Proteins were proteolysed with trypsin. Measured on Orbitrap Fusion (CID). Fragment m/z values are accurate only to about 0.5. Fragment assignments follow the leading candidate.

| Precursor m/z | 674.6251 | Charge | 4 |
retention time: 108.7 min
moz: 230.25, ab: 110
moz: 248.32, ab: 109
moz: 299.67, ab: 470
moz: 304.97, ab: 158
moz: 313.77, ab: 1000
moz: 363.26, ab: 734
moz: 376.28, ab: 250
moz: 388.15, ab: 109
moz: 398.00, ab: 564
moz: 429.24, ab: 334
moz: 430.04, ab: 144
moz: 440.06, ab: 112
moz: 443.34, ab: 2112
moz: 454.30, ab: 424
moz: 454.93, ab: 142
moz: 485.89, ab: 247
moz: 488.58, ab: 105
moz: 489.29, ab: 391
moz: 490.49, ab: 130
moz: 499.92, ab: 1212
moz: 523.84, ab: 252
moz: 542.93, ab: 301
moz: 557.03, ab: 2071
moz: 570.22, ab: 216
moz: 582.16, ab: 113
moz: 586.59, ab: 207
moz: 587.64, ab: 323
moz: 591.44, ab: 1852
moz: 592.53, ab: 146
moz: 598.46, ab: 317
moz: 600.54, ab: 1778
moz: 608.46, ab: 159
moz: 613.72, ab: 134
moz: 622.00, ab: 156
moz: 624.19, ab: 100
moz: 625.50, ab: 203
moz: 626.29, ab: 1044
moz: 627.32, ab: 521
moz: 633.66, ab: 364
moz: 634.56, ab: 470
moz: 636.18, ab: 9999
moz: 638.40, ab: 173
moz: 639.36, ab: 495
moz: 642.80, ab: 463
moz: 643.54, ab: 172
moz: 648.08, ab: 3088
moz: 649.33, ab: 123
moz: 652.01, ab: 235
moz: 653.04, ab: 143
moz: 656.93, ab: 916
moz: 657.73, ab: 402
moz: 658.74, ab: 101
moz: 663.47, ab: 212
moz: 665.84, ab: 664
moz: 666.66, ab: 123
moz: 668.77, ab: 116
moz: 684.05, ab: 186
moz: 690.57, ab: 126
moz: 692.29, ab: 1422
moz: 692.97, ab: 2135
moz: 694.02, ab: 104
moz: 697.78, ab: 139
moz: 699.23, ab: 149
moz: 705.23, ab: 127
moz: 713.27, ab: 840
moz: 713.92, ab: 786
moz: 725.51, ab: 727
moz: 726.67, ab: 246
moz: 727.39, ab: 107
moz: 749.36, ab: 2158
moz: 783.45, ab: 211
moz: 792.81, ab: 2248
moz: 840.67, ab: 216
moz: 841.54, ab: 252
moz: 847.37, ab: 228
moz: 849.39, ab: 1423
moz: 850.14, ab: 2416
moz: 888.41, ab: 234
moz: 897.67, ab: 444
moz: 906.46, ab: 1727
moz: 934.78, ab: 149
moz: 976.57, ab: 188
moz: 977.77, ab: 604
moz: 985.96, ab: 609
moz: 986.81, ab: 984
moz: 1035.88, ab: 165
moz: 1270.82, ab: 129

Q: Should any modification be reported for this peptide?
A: Yes, the peptide bears a TMT 6/10/11-plex tag on the N-terminus, carbamidomethylation on C6 and a TMT 6/10/11-plex tag on K20.

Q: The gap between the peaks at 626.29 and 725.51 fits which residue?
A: The observed gap, 99.22, agrees with the residue mass of valine (V), 99.07.

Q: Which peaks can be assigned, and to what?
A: {"313.77": "b4^2", "363.26": "b5^2", "376.28": "y1", "443.34": "b6^2", "489.29": "b3", "499.92": "b7^2 or y11^3", "557.03": "b8^2", "591.44": "b9-H2O^2", "600.54": "b9^2", "626.29": "b4", "627.32": "b4 13C", "636.18": "y9^2", "648.08": "b10-H2O^2", "656.93": "b10^2", "692.29": "y10^2", "713.27": "b11^2", "725.51": "b5", "726.67": "b5 13C", "749.36": "y11^2", "792.81": "y12^2", "849.39": "y13^2", "906.46": "y14^2", "985.96": "y15^2"}

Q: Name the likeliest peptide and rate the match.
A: [TMT6plex]-DGSHVC[Carbamidomethyl]LNSLLPGTWRPTVK[TMT6plex] 99%

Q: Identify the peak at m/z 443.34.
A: The peak at m/z 443.34 is assigned to b6^2, which represents the first 6 residues (DGSHVC), charge 2+.

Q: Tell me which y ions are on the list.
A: y1, y9, y10, y11, y12, y13, y14 and y15.

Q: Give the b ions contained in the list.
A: b3, b4, b5, b6, b8, b9, b10 and b11.

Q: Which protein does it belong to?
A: Ubiquitin-conjugating enzyme e2 d e (PAPYR_8936, A0ABQ8UF62), residues 83 to 102.